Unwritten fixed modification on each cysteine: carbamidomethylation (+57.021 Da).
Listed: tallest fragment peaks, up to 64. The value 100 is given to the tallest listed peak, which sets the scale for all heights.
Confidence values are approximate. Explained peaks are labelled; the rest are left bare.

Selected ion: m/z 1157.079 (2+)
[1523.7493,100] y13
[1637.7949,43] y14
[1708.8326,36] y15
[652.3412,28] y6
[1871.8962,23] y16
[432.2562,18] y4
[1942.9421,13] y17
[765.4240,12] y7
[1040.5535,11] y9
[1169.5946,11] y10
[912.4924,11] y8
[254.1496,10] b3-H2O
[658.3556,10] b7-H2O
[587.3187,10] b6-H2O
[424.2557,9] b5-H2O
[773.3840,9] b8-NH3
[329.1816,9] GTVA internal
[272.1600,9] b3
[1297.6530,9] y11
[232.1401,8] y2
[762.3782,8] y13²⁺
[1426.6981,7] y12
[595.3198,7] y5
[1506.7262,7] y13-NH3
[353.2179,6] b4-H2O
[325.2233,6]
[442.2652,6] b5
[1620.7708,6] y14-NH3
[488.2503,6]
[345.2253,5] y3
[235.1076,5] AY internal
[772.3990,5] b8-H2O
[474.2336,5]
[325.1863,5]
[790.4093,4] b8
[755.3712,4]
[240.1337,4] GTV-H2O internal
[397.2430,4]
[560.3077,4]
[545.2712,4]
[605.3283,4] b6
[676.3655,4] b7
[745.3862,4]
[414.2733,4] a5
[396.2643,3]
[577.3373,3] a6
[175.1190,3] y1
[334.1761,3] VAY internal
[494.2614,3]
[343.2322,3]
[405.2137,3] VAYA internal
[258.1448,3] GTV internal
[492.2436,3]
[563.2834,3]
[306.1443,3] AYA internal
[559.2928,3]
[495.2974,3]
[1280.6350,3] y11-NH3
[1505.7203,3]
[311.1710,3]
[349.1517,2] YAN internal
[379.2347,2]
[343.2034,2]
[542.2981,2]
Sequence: LGTVAYANPEQEQFLGYSLGR
Confidence in the match: secure
Alternatives: none close
Formula: C104H157N27O33
Calculated mass: 2312.1437 Da
Intensity explained: 87%
Protein: ATP-dependent zinc metalloprotease FtsH (ftsH, A0ABX6EL34)
Precursor neutral mass: 2312.143 Da

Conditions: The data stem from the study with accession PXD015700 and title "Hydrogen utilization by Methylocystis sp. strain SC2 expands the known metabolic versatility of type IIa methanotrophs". Taxon: Methylocystis hydrogenophila. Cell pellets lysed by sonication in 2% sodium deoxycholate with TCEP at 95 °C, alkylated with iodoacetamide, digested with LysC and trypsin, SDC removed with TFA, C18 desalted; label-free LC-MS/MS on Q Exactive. Sample conditions: strain: SC2; material: cells. The digesting enzyme was trypsin. Measurements were performed with Q Exactive as the instrument.